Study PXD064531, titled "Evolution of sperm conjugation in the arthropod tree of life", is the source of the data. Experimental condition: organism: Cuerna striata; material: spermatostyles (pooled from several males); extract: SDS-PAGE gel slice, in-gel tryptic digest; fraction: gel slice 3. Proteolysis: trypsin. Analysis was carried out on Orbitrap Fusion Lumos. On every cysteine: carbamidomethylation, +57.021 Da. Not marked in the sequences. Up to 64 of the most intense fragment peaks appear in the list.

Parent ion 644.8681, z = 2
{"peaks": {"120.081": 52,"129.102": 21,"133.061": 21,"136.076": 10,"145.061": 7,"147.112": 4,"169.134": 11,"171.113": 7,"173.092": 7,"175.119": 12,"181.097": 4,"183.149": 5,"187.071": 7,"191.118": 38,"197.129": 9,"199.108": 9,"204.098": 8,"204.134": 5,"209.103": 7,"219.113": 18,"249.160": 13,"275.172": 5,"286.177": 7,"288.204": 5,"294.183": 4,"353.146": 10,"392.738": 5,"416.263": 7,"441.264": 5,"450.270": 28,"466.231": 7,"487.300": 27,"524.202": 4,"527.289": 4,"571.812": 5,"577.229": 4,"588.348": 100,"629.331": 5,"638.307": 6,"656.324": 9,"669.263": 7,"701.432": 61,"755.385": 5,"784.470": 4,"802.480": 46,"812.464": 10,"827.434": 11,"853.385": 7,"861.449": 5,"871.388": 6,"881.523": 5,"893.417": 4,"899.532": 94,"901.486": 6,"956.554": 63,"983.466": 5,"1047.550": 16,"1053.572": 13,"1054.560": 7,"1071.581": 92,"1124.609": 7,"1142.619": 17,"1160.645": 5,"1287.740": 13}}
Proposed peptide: KLSVDMINLAGK [probable, 90%]
Formula: C56H101N15O17S
Monoisotopic mass: 1287.7221 Da
Share of listed intensity explained: 9%
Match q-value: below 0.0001
Observed mass: 1287.722 Da
Order taken from the database: S3-V4, D5-N8
Fragment annotation:
147.112: y1
204.134: y2
275.172: y3
861.449: y8
1047.550: y10
1160.645: y11
901.486: b8
1142.619: b11
571.812: b11++
129.102: y1-H2O
1124.609: b11-H2O